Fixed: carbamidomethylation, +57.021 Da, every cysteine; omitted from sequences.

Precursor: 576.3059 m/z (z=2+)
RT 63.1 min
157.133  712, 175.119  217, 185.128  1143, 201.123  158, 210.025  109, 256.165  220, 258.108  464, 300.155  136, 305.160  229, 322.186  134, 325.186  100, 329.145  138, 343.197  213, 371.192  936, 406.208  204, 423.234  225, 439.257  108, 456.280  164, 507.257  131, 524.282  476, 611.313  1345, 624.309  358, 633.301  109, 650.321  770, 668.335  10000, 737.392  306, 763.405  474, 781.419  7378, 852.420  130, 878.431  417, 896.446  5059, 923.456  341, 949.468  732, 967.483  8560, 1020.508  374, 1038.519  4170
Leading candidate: LAADIGSTTFR, probability 99%
Error: -0.9 ppm | From protein: Glycoside hydrolase (CHLRE_03g171050v5, A0A2K3DX29) | Residues whose order the peaks leave open: none
Ions assigned:
175.12 → y1+
322.19 → y2+
423.23 → y3+
524.28 → y4+
611.31 → y5+
668.34 → y6+
781.42 → y7+
896.45 → y8+
967.48 → y9+
1038.52 → y10+
185.13 → b2+
256.17 → b3+
371.19 → b4+
305.16 → y2-NH3+
406.21 → y3-NH3+
507.26 → y4-NH3+
650.32 → y6-H2O+
763.41 → y7-H2O+
878.43 → y8-H2O+
949.47 → y9-H2O+
1020.51 → y10-H2O+
157.13 → a2+
343.20 → a4+
258.11 → AAD internal
300.16 → ADI internal

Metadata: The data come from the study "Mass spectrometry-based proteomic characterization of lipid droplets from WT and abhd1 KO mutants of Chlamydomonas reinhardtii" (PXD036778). Biological source: Chlamydomonas reinhardtii. Sample details: material: isolated lipid droplets; treatment: nitrogen starvation; genotype: wild type. Digestion of the proteins employed trypsin. MS used: Q Exactive HF.